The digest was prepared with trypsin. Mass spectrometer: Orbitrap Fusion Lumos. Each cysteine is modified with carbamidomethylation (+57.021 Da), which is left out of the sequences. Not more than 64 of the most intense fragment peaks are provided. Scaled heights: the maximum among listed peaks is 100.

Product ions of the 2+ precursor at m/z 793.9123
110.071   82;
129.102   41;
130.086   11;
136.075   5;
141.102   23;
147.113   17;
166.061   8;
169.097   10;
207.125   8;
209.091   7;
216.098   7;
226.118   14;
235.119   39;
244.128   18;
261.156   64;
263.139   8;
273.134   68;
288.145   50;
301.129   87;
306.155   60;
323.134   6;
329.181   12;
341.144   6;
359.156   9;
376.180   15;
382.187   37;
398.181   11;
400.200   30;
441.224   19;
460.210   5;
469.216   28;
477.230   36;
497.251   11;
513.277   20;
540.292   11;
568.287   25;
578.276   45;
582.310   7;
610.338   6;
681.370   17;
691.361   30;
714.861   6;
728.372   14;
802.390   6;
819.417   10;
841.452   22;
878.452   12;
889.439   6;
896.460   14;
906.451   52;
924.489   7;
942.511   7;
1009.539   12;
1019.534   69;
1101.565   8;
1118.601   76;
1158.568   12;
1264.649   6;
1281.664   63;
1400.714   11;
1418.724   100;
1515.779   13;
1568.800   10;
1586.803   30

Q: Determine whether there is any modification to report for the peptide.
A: The answer is no.

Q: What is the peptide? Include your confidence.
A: APHYVLSQLTTDNK
Confidence in the match: very strong, 99%

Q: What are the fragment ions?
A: imm H 110.071; y1-H2O 129.102; y1-NH3 130.086; imm Y 136.075; a2 141.102; y1 147.113; b2 169.097; PH-CO internal 207.125; SQ internal 216.098; PH internal 235.119; y2-NH3 244.128; y2 261.156; YV internal 263.139; HY-CO internal 273.134; b3-H2O 288.145; HY internal 301.129; b3 306.155; LSQ internal 329.181; y3-NH3 359.156; y3 376.180; PHY internal 398.181; HYV internal 400.200; a4 441.224; b4 469.216; y4 477.230; PHYV internal 497.251; HYVL internal 513.277; a5 540.292; b5 568.287; y5 578.276; PHYVL internal 610.338; b6 681.370; y6 691.361; y7-NH3 802.390; y7 819.417; b8-H2O 878.452; b8 896.460; y8 906.451; b9 1009.539; y9 1019.534; y10 1118.601; y11-NH3 1264.649; y11 1281.664; y12-H2O 1400.714; y12 1418.724; y13 1515.779